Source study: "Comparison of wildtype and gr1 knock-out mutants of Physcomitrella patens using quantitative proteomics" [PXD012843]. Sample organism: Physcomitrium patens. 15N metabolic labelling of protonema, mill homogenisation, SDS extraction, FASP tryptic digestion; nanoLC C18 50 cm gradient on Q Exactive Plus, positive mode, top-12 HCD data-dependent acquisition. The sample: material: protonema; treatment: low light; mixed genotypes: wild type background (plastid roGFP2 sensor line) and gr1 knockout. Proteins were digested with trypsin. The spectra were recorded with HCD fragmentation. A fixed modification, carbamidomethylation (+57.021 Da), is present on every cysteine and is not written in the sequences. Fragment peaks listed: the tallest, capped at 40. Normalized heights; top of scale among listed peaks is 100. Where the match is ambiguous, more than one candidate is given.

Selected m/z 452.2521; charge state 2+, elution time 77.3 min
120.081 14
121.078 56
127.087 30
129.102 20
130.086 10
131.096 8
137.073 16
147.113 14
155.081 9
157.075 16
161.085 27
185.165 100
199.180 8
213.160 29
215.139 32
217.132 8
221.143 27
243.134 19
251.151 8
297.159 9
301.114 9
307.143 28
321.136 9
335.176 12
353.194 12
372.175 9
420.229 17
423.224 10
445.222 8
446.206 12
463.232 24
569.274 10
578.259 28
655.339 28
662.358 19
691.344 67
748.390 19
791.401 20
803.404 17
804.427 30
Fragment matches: y1 = 147.113; y3 = 335.176; y4 = 463.232; y5 = 578.259; y6 = 691.344; y7 = 804.427; b2 = 213.160; y1-H2O = 129.102; y1-NH3 = 130.086; y4-H2O = 445.222; y4-NH3 = 446.206; a2 = 185.165; DQG internal = 301.114
First choice: VLIDQGMK, very high, 99%
Backbone bonds with an ion: 6 of 7 | Source protein: Small ribosomal subunit protein uS11c (rps11, Q6YXJ8) | Organism: Physcomitrium patens | Precursor neutral mass: 902.490 Da | Residues the ladder does not order: G6-M7
Likely co-fragmented peptide: IEEILCK (2+, m/z 452.74): b2 = 243.134; y2 = 307.143; b3 = 372.175; y3 = 420.229; y5 = 662.358; y6 = 791.401